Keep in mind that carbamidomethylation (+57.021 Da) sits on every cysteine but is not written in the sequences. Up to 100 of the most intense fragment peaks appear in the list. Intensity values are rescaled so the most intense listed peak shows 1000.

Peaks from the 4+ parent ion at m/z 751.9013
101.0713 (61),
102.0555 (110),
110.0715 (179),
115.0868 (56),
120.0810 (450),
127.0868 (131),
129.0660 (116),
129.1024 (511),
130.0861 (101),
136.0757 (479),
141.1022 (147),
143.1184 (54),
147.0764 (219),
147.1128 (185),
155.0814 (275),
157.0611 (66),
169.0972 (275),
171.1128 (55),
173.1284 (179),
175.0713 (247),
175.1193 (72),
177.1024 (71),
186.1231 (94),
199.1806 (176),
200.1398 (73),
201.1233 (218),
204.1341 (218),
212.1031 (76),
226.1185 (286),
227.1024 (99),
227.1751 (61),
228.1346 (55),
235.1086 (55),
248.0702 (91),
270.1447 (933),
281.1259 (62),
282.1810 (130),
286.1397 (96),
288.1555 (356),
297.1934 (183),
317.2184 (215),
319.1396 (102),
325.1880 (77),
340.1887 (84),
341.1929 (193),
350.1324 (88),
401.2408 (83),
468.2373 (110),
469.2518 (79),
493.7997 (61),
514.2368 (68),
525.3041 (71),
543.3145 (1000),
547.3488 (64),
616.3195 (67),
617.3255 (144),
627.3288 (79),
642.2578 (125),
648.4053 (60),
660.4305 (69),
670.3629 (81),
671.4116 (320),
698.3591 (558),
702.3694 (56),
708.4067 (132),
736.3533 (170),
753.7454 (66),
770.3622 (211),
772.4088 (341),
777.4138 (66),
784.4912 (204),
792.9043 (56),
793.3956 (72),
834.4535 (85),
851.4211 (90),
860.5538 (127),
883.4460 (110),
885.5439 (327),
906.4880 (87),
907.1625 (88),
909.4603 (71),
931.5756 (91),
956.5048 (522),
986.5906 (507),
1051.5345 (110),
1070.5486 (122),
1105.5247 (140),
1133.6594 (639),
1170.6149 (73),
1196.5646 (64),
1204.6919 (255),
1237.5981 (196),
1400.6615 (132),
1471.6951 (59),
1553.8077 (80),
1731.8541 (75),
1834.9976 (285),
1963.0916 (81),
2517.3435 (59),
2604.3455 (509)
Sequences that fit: {"SSLLSCVSHAKPAIADYAFTTLKPELGK": "99%"}
Modified residues: only the fixed ones; Error: +0.7 ppm; Neutral mass: 3003.576 Da; Order taken from the database: C6-A10, P12-I14, A15-Y17, P24-E25
Annotated peaks: 102.06 imm(E); 110.07 imm(H); 120.08 imm(F); 129.10 y1-18; 130.09 y1-17; 136.08 imm(Y); 141.10 int. PA-28; 143.12 int. LG-28; 147.08 a2; 147.11 y1; 157.06 b2-18; 169.10 int. PA; 171.11 int. LG; 173.13 int. SL-28; 175.07 b2; 186.12 y2-18; 199.18 int. LL-28; 200.14 int. AK; 201.12 int. SL; 204.13 y2; 227.10 int. PE; 227.18 int. LL; 235.11 int. YA; 248.07 int. SC; 270.14 b3-18; 282.18 int. PAI; 288.16 b3; 297.19 int. AKP; 317.22 y3; 340.19 int. PEL; 350.13 int. ADY; 401.24 b4; 493.80 y9^2; 525.30 y5-18; 543.31 y5; 671.41 y6; 777.41 y14^2; 784.49 y7; 885.54 y8; 906.49 y25^3; 986.59 y9; 1051.53 b20-18^2; 1133.66 y10; 1204.69 y11; 1553.81 y14; 1835.00 y17; 1963.09 y18; 2517.34 y23; 2604.35 y24

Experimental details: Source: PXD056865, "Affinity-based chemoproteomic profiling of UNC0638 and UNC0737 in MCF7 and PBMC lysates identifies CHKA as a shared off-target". Sample source (organism): Homo sapiens. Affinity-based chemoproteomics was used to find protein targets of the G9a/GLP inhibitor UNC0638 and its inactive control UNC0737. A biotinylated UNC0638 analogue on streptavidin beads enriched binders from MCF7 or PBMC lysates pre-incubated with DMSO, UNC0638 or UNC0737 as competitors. Sample details: strain: MCF7; material: whole cell lysate; extract: affinity pull-down on immobilised UNC0965 (biotinylated UNC0638). The proteins had been digested by trypsin. Spectra from Q Exactive. Multiply charged fragments may be listed at their singly charged m/z, since the data were charge-deconvoluted.